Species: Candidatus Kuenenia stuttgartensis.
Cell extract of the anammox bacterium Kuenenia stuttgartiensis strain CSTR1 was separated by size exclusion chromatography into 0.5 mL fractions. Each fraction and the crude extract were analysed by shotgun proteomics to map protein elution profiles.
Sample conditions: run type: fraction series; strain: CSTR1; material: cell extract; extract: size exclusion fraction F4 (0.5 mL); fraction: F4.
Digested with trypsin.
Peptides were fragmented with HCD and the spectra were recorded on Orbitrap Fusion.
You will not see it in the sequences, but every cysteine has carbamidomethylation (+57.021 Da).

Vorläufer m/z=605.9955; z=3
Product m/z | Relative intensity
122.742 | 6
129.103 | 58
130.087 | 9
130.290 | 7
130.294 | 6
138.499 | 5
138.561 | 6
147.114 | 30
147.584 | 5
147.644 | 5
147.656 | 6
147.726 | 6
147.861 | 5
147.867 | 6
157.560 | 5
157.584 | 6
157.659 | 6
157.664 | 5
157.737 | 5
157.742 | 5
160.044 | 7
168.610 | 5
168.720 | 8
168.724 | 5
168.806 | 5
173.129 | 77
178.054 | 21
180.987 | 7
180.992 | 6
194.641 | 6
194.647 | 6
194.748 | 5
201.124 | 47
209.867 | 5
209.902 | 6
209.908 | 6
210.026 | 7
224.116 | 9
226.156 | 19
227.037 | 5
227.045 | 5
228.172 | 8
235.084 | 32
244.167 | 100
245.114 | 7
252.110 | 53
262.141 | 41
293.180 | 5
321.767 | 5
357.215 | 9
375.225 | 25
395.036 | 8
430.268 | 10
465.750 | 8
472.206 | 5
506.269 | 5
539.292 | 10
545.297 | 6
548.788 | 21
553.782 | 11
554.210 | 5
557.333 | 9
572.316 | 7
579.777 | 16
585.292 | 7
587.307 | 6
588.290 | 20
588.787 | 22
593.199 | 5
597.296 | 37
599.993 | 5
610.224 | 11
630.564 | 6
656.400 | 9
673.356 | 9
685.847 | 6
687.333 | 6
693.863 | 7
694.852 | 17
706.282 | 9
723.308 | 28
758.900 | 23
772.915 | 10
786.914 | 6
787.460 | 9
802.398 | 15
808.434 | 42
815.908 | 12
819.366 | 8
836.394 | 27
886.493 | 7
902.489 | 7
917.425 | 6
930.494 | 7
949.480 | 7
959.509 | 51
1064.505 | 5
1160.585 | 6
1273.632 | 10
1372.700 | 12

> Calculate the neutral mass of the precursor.
The value is 1814.965 Da, the product of (m/z − 1.00728) and 3.

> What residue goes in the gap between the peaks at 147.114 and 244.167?
The residue mass of proline (P) is 97.053, which matches the gap of 97.053.

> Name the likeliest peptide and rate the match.
TVVKEVTEKEQDSVPK - near certain

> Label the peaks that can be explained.
244.167	y2
173.129	a2
129.103	y1-H2O
201.124	b2
808.434	y14++
147.114	y1
758.900	y13++
226.156	y2-H2O
694.852	y12++
802.398	y7
539.292	y14+++
430.268	y4
557.333	b5
130.087	y1-NH3
673.356	y6
357.215	internal-VKE
656.400	b6
465.750	y8++
930.494	y8
886.493	b8
572.316	b10++
693.863	b12++
685.847	y12-H2O++
1160.585	y10
545.297	y5
786.914	b14++
506.269	y13+++
599.993	prec-H2O+++